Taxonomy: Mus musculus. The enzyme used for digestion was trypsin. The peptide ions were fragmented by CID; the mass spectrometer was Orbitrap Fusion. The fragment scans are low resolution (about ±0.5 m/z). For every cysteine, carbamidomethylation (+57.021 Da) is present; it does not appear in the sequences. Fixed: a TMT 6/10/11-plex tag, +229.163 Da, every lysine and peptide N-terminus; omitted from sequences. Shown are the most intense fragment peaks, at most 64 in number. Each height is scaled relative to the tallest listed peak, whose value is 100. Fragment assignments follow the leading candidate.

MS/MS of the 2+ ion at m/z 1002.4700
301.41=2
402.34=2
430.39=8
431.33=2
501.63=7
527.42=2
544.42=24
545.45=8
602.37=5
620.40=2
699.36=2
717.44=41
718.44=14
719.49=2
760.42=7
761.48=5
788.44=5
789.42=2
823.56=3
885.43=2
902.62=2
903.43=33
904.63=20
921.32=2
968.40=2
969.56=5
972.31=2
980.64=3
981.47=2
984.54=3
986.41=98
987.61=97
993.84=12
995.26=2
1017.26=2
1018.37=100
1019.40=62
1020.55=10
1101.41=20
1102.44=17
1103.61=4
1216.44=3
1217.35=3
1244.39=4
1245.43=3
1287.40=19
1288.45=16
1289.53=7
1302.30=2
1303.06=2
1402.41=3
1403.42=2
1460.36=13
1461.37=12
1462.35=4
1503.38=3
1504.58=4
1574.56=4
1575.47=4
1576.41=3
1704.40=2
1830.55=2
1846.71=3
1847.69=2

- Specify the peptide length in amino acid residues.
  17 residues long.

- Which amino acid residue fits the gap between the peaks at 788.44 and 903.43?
  gap=114.99; residue=aspartate (D); residue mass=115.03

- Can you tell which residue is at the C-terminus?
  Arginine (R)

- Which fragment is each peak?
  - y5, 544.42
- y9, 986.41
- y10 +D, 1101.41
- y12 +AD, 1287.40
- b4, 602.37
- b5 +D, 717.44
- b6 +A, 788.44
- b7 +D, 903.43
- b8 +D, 1018.37
- b10 +PE, 1244.39
- b12 +TD, 1460.36
- y5-NH3, 527.42
- y9-H2O, 968.40
- y9-NH3, 969.56
- b5-H2O, 699.36
- b7-H2O, 885.43
- a2, 402.34
- y4 or b2, 430.39
- parent-H2O++, 993.84
- y5 M+1, 545.45
- b5 M+1, 718.44
- b6 M+1, 789.42
- b7 M+1, 904.63
- b8 M+1, 1019.40
- y10 M+1, 1102.44
- b10 M+1, 1245.43
- y12 M+1, 1288.45
- b12 M+1, 1461.37

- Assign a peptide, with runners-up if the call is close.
  AEATDADDPETDNAALR
Confidence in the match: 99%
Other possibilities: none

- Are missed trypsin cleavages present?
  No missed sites.

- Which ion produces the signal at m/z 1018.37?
  That peak, m/z 1018.37, is b8: the first 8 residues (AEATDADD), charge 1+.

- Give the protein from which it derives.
  Cadherin-15 (Cdh15, P33146), residues 173 to 189.

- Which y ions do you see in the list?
  y5, y9, y10 and y12.